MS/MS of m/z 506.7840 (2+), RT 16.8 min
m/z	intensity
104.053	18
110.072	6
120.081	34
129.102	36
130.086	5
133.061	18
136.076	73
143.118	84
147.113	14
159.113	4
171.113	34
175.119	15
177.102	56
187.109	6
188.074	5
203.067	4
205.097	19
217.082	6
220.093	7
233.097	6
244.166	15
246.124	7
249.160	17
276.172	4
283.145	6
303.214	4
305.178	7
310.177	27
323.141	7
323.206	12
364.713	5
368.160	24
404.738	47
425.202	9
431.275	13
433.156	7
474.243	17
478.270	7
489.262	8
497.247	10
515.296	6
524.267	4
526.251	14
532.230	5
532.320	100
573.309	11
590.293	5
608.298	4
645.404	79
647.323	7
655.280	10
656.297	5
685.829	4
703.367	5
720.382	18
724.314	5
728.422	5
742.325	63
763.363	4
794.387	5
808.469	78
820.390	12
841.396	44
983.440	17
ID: GFYITQKR
Assignment confidence: firm, 99%
Calculated monoisotopic mass: 1011.5502 Da | Precursor error: +3.2 ppm | Share of listed intensity explained: 47% | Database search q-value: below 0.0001 | Source protein: Uncharacterized protein (Celly_3105, F0RDW7) | Location: 99-106 | Observed mass: 1011.553 Da | Order not shown by the fragments: none
Assigned peaks: 532.320 -> y4, 645.404 -> y5, 808.469 -> y6, 136.076 -> imm Y, 177.102 -> a2, 404.738 -> y6^2, 120.081 -> imm F, 368.160 -> b3, 205.097 -> b2, 175.119 -> y1, 431.275 -> y3, 323.206 -> y5^2, 478.270 -> y7^2, 515.296 -> y4-NH3, 303.214 -> y2

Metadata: Species listed for the study: Cellulophaga lytica and Pseudosulfitobacter pseudonitzschiae. The sample: material: cells from agar colonies; medium: RMAR agar (1.2% agar). Proteolysis was carried out with trypsin. Spectra were acquired by HCD fragmentation; the instrument was Orbitrap Exploris 480.